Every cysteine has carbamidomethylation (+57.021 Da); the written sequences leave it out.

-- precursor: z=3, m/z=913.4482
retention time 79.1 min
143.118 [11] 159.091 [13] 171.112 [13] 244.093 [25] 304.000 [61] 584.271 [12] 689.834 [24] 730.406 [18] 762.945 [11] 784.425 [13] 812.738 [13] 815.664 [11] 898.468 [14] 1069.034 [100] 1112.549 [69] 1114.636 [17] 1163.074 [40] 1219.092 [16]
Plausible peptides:
#1 VADQTSPEDDITSHQWVVGENGILK | high
Mods: none
Formula: C118H184N32O43
Mass error: +1.2 ppm
Explained intensity: 72%
Bond coverage: 8 of 24
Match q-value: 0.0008
Taxon: Danio rerio
Neutral mass: 2737.323 Da
Order taken from the database: V1-A2, D3-Q4, P7-D9, D10-I11, T12-Q15, W16-V18, G19-K25
Identified fragments: 1069.034 y19++; 1112.549 y20++; 1163.074 y21++; 244.093 internal DQ; 730.406 y7; 1114.636 y10; 898.468 y16++; 784.425 y14++; 171.112 b2; 159.091 Imm-W; 584.271 b6-H2O; 143.118 a2

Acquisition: The sample under study is from Danio rerio. Outer segments isolated from dissected retinae, sucrose gradient enrichment, iST kit digestion (trypsin), iRT spike-in; nanoLC C18 (M-Class) on Q Exactive HF-X, DDA top20 HCD, label-free quantification. Conditions of this sample: material: photoreceptor outer segments (retina); genotype: wild type sibling; time: adult, 5 months; extract: sucrose gradient enriched outer segments. Cleavage enzyme: trypsin. Precursor fragmentation: HCD.